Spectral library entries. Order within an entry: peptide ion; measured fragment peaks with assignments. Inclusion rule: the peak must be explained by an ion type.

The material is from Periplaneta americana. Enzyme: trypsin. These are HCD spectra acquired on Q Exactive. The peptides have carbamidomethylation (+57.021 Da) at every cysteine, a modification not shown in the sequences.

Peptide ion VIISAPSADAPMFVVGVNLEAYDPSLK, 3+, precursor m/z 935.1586
  120.0808 35% imm(F)
  129.1021 4% y1-H2O
  147.1130 5% y1
  157.0971 5% VG internal
  185.0917 5% PS internal
  185.1648 25% a2
  213.1597 45% b2
  228.1344 6% NL internal
  260.1963 6% y2
  271.1397 5% GVN internal
  326.2439 13% b3
  357.1750 4% NLE internal
  371.1562 12% PSAD internal
  376.1672 8% PMF internal
  395.2663 9% b4-H2O
  413.2772 6% b4
  426.2704 7% y4-H2O
  442.1938 14% PSADA internal
  444.2813 100% y4
  456.3184 4% a5
  466.3031 19% b5-H2O
  475.2397 8% PMFV internal
  484.3133 15% b5
  559.3095 18% y5
  574.3053 7% PMFVV internal
  631.3221 4% PMFVVG internal
  722.3715 16% y6
  793.4086 27% y7
  904.4471 8% y8-H2O
  907.4873 5% b10-H2O
  922.4524 36% y8
  925.4982 11% b10
  1035.5371 14% y9
  1149.5762 28% y10
  1153.5863 15% b12
  1248.6481 9% y11
  1300.6499 5% b13
  1305.6691 37% y12
  1404.7343 17% y13
How sure: 99%

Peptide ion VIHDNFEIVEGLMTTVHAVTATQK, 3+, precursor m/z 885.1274
  104.0529 20% imm(M)
  110.0713 93% imm(H)
  129.1025 36% y1-H2O
  130.0865 16% y1-NH3
  147.1129 32% y1
  185.1647 35% a2
  213.1599 10% b2
  229.1176 11% VE internal
  253.0933 44% HD internal
  257.1604 15% y2-H2O
  258.1442 21% y2-NH3
  275.1712 18% y2
  286.1396 18% VEG internal
  350.2185 73% b3
  367.1373 10% HDN internal
  376.2193 28% y3
  428.2411 49% y8++
  447.2556 18% y4
  465.2464 25% b4
  484.7439 14% b8++
  506.1888 15% DNFE internal
  528.2989 14% y10++
  534.2798 13% b9++
  548.3030 46% y5
  578.8233 20% y11++
  579.2900 21% b5
  627.3118 37% b11++
  644.3420 25% y12++
  647.3718 43% y6
  683.8551 14% b12++
  718.4118 71% y7
  726.3552 29% b6
  729.3926 20% y14++
  793.9131 16% y15++
  814.4102 100% y22+++
  843.4503 19% y16++
  899.9883 13% y17++
  954.5371 40% y9
  964.5110 13% y18++
  968.4835 90% b8
  1004.0061 19% b18++
  1053.5360 12% b19++
  1055.5840 44% y10
  1067.5508 35% b9
  1095.0671 19% y20++
  1152.5746 21% y21++
  1156.6306 68% y11
  1196.5970 22% b10
  1221.1090 17% y22++
  1253.6182 59% b11
  1287.6707 48% y12
  1366.7028 26% b12
  1457.7827 26% y14
  1586.8168 22% y15
How sure: 99%

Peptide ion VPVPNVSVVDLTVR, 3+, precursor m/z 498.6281
  169.1333 4% a2
  175.1190 7% y1
  201.1242 9% TV internal
  212.1028 8% PN internal
  215.1022 7% VD internal
  257.1616 4% y2-NH3
  274.1868 8% y2
  311.1711 16% VPN internal
  375.2359 30% y3
  488.3212 49% y4
  507.2906 24% b5
  603.3466 100% y5
  606.3573 18% b6
  675.3826 31% b7-H2O
  693.3907 24% b7
  702.4133 44% y6
  774.4486 15% b8-H2O
  792.4498 17% b8
  801.4846 23% y7
How sure: 99%

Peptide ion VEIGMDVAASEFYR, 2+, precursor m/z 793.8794
  102.0553 3% imm(E)
  104.0533 8% imm(M)
  171.1134 5% IG internal
  175.1192 9% y1
  189.0699 3% GM internal
  201.1237 38% a2
  229.1187 92% b2
  247.0757 4% MD internal
  286.1407 5% DVA internal
  300.1561 3% EIG internal
  302.1538 3% IGM internal
  304.0969 9% GMD internal
  321.1571 4% y2-NH3
  338.1831 4% y2
  342.2007 6% b3
  346.1441 1% MDV internal
  399.2234 8% b4
  403.1639 6% GMDV internal
  417.1807 24% IGMD internal
  431.1974 2% EIGM internal
  468.2280 1% y3-NH3
  485.2499 13% y3
  614.2940 9% y4
  627.2807 5% b6-H2O
  645.2963 5% b6
  679.8208 1% y12++
  701.3265 34% y5
  744.3585 1% b7
  772.3627 50% y6
  815.3980 1% b8
  843.4003 100% y7
  942.4698 46% y8
  1057.4962 67% y9
  1188.5356 25% y10
  1245.5583 91% y11
  1358.6428 33% y12
How sure: 99%